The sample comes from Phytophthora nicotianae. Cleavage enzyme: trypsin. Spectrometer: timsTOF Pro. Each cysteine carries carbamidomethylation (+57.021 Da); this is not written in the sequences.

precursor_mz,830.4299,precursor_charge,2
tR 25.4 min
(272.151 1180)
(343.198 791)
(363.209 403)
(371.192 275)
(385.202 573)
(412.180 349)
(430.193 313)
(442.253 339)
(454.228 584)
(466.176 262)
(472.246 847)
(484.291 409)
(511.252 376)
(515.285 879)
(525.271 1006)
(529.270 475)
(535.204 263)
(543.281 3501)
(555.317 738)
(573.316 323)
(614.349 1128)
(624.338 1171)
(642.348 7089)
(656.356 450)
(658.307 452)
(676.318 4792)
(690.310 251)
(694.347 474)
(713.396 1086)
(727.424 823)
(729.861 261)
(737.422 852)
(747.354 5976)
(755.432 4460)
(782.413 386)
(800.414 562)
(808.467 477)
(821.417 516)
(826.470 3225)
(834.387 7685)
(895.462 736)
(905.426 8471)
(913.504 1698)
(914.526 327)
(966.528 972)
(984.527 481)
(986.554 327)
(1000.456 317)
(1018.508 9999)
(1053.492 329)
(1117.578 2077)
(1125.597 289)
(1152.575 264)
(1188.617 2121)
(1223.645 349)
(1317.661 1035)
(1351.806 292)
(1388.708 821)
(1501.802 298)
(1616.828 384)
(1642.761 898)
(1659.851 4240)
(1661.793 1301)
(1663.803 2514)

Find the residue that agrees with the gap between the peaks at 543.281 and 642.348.
The gap amounts to 99.067; the matching residue is valine (V) at residue mass 99.068.

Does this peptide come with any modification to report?
Nope.

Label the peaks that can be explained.
y6 676.32, y7 747.35, y8 834.39, y9 905.43, y10 1018.51, y11 1117.58, y12 1188.62, y13 1317.66, y14 1388.71, b4 343.20, b5 472.25, b6 543.28, b7 642.35, b8 755.43, b9 826.47, b10 913.50, y6-H2O 658.31, b5-H2O 454.23, b6-H2O 525.27, b7-H2O 624.34, b8-H2O 737.42, b9-H2O 808.47, b11-H2O 966.53, a6 515.29, a7 614.35, prec-H2O++ 821.42, prec 1659.85, internal AEAV 371.19

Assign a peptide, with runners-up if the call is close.
SAIAEAVIASAPSESEK
Confidence: very strong

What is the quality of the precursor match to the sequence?
Against the calculated m/z of 830.4254, the error is +5.4 ppm.

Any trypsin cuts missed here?
The peptide contains none.